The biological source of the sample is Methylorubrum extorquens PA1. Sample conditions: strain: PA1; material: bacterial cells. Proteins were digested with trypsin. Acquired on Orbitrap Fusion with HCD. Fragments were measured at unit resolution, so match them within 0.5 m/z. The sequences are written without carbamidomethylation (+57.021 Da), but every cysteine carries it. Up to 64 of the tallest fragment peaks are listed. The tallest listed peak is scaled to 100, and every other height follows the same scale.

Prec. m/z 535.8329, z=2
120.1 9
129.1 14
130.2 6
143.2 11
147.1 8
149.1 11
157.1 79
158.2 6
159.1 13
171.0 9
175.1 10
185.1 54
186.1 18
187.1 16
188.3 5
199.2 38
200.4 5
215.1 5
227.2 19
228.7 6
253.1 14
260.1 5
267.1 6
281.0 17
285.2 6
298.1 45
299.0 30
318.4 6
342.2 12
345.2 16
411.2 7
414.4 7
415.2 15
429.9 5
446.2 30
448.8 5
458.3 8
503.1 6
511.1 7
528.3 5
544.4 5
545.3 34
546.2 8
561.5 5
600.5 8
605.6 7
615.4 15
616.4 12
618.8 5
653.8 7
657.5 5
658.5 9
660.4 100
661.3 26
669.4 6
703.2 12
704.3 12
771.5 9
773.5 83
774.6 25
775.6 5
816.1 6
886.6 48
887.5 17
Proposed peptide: AIILDVTGLR
Probability: 50%
Next best: ALILDVTGLR, probability 50%
Labelled peaks under the best match: 157.1 a2; 175.1 y1; 185.1 b2; 298.1 b3; 345.2 y3; 411.2 b4; 446.2 y4; 528.3 y5-NH3; 545.3 y5; 546.2 y5 M+1; 660.4 y6; 661.3 y6 M+1; 773.5 y7; 774.6 y7 M+1; 886.6 y8; 887.5 y8 M+1